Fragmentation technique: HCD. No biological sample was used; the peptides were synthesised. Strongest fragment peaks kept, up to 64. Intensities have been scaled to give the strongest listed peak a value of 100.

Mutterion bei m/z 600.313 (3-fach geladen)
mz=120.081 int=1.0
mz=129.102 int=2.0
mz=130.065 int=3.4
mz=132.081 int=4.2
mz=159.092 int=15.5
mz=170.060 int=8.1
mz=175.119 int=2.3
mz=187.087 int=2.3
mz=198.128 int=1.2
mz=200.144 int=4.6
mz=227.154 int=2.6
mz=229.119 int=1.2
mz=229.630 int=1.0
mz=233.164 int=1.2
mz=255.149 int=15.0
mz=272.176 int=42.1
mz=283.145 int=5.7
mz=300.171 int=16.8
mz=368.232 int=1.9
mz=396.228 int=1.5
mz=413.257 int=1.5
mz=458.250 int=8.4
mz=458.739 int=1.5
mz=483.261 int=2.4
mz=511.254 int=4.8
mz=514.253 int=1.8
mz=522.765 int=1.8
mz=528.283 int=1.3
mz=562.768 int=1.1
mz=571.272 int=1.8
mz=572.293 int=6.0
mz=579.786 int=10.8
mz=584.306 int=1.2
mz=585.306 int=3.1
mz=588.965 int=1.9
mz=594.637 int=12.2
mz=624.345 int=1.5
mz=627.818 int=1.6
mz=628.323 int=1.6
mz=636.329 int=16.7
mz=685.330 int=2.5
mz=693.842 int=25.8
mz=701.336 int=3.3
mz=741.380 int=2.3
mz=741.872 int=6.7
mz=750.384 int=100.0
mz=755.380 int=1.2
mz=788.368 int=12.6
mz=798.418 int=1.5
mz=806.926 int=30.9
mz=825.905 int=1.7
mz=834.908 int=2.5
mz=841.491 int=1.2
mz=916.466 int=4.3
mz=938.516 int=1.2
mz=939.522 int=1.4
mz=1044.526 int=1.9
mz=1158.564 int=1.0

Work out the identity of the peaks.
ion	m/z
imm W	159.092
y1+	175.119
LD internal	229.119
y3++	229.630
a2+	272.176
b2+	300.171
b3+	413.257
y3+	458.250
y7++	458.739
y8-NH3++	514.253
y8++	522.765
b4+	528.283
y9-NH3++	571.272
y4+	572.293
y9++	579.786
precursor-NH3+++	594.637
y10-NH3++	627.818
y10-NH3++ iso1	628.323
y10++	636.329
y11-NH3++	685.330
y11++	693.842
y5+	701.336
y12-H2O++	741.380
y12-NH3++	741.872
y12++	750.384
y6+	788.368
y13-NH3++	798.418
y13++	806.926
y7+	916.466
y8+	1044.526
y9+	1158.564

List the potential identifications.
WLLDLNQKSENPWR [almost certain, 99%]

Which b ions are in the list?
b2, b3 and b4.

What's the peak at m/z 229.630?
The peak at m/z 229.630 is assigned to y3++, which represents the last 3 residues (PWR), charge 2+.

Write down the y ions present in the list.
y1, y3, y4, y5, y6, y7, y8, y9, y10, y11, y12 and y13.